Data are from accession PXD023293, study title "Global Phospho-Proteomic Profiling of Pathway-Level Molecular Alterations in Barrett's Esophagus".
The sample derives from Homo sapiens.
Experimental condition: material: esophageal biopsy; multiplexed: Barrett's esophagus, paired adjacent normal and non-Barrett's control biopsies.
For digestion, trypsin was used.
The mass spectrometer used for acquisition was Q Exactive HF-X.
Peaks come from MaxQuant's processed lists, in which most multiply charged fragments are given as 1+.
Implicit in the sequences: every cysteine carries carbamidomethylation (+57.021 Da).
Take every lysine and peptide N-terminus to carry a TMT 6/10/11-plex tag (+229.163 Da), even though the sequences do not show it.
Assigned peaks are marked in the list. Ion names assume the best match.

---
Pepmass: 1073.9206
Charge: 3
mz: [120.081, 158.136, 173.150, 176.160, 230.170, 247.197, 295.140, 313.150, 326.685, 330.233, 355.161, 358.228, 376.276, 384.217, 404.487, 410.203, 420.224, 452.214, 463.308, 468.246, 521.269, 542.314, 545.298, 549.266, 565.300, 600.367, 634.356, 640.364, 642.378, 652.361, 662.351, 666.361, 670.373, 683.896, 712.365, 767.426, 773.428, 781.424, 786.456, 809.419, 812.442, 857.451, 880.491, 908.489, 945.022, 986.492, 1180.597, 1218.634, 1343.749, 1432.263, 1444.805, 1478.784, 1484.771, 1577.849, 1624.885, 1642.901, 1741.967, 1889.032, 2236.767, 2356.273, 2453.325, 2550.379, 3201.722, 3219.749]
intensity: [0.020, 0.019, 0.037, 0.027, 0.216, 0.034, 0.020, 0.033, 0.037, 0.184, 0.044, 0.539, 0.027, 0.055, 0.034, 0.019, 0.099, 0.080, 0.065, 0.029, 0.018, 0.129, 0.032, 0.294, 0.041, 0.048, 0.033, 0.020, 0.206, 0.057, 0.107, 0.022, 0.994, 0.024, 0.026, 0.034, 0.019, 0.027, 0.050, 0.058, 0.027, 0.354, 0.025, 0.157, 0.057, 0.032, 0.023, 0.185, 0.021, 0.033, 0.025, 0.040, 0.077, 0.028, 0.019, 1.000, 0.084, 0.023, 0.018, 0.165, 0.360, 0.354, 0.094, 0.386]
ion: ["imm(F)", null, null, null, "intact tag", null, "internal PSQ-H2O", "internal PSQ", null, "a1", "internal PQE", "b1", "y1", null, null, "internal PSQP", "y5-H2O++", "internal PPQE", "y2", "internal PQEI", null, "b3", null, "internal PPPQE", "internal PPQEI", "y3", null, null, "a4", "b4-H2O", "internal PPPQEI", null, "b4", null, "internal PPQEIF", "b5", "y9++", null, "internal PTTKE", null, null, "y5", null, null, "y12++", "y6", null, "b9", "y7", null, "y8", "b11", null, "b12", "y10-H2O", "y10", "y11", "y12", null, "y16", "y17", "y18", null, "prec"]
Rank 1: QPSQPPPQEIFVPTTKEPCHSK
Estimated confidence: confident, 99%
Other candidates: none close
Theoretical neutral mass: 3218.7367 Da
Precursor mass error: +1.0 ppm
Share of listed intensity explained: 87%
Protein: Small proline-rich protein 3 (SPRR3, Q9UBC9)
Protein's organism: Homo sapiens
Order taken from the database: P2-S3, P7-E9, P18-C19